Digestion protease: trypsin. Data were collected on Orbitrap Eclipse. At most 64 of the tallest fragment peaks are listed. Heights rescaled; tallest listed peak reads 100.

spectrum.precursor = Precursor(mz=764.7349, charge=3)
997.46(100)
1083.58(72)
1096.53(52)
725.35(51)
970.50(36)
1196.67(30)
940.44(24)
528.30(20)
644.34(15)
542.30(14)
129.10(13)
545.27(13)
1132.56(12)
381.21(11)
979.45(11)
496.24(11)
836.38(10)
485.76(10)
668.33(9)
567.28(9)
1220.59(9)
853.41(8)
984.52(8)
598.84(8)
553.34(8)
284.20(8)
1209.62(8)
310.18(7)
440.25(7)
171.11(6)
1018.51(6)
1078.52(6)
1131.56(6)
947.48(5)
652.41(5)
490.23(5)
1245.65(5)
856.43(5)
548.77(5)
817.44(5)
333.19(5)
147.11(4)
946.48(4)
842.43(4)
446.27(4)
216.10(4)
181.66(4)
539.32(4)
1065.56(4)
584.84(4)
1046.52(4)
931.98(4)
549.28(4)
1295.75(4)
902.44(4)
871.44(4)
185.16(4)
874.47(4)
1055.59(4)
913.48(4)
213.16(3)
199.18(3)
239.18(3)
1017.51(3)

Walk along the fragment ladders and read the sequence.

Neutral mass 2291.183 Da (precursor m/z 764.7349, 3+).

The y ladder begins at 19.018 (water plus a proton) and is read from the C-terminus:
y1 147.11: +128.09 = K
y2 310.18: +163.07 = Y
y3 381.21: +71.03 = A
y4 496.24: +115.03 = D
y5 567.28: +71.04 = A
y6 668.33: +101.05 = T
y7 725.35: +57.02 = G
y8 853.41: +128.06 = Q
y9 940.44: +87.03 = S
y10 997.46: +57.02 = G
y11 1096.53: +99.07 = V
y12 1209.62: +113.09 = L/I
Spacing between the final y ion and MH+: 1082.57 = an unread stretch

b-ion series, N-terminus onward, starting at 1.007 (a proton):
b? 644.34: +643.33 = an unread stretch
b? 913.48: +269.14 = an unread stretch
b? 970.50: +57.02 = G
b? 1083.58: +113.08 = L/I
b? 1196.67: +113.09 = L/I
b? 1295.75: +99.08 = V

The steps fix (643.33 Da)(269.14 Da)GLLVGSQGTADAYK, where a mass stands for residues that they leave open. L is written for L/I.

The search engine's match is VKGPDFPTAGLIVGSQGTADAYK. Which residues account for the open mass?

643.33 = VKGPDF (calculated 643.333)
269.14 = PTA (calculated 269.138)
Total: 2291.180 Da calculated, 2291.183 Da from the precursor.

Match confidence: 99%
Assignments: 129.10 y1-H2O, 147.11 y1, 185.16 int(IV-CO), 213.16 int(IV), 216.10 int(SQ), 310.18 y2, 381.21 y3, 440.25 int(PTAGL), 485.76 b10++, 490.23 y10-H2O++, 496.24 y4, 542.30 b11++, 548.77 y11++, 553.34 int(PTAGLI), 567.28 y5, 598.84 b12++, 644.34 b6, 668.33 y6, 725.35 y7, 836.38 y8-NH3, 853.41 y8, 913.48 b9, 940.44 y9, 970.50 b10, 979.45 y10-H2O, 997.46 y10, 1055.59 a11, 1078.52 y11-H2O, 1083.58 b11, 1096.53 y11, 1196.67 b12, 1209.62 y12, 1295.75 b13
Likely interfering peptide: VALLNAEEEVELAK [z=2] - 171.11 b2, 284.20 b3, 946.48 y8, 1017.51 y9, 1131.56 y10